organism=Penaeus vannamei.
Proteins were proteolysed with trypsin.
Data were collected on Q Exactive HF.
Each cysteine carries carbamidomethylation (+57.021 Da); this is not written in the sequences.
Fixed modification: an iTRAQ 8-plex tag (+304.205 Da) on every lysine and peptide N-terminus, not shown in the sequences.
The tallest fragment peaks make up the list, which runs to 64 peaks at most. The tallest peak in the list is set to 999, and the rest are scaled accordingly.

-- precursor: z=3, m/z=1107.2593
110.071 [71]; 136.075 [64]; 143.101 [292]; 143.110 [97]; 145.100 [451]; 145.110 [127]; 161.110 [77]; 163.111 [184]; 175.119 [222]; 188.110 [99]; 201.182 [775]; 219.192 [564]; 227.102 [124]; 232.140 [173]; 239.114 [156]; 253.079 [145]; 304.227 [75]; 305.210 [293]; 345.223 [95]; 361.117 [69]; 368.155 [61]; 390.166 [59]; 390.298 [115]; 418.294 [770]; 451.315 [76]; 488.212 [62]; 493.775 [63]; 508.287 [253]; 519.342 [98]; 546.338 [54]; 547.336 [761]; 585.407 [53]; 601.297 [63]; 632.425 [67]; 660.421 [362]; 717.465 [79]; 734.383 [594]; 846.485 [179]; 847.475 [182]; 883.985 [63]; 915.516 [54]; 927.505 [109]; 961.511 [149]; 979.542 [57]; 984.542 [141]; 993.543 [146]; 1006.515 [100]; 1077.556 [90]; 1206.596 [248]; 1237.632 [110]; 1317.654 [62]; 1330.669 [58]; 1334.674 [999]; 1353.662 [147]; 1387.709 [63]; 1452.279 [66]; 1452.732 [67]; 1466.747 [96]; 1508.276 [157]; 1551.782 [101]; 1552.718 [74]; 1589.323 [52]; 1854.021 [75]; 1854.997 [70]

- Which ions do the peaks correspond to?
  - 175.119: y1
- 232.140: y2
- 345.223: y3
- 508.287: y4
- 734.383: y6
- 961.511: y8
- 1334.674: y11
- 883.985: y12++
- 927.505: y13++
- 1330.669: y20++
- 418.294: b1
- 547.336: b2
- 660.421: b3
- 846.485: b5
- 1006.515: b6
- 1077.556: b7
- 1206.596: b8
- 1353.662: b9
- 1466.747: b10
- 993.543: b12++
- 1317.654: y11-NH3
- 984.542: b12-H2O++
- 390.298: a1
- 519.342: a2
- 632.425: a3
- 227.102: internal PE
- 361.117: internal ECA
- 390.166: internal PEY
- 488.212: internal PEFN
- 601.297: internal PEFNL
- 136.075: imm. Y
- 305.210: cleaved tag

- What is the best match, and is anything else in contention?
  LEIGECAEFISKPEFNLPEYLGR
P(correct): 99%

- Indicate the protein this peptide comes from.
  Apolipoprotein D (C7M84_011598, A0A3R7PL86), residues 49 to 71.

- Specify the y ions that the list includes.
  y1, y2, y3, y4, y6, y8, y11, y12, y13 and y20.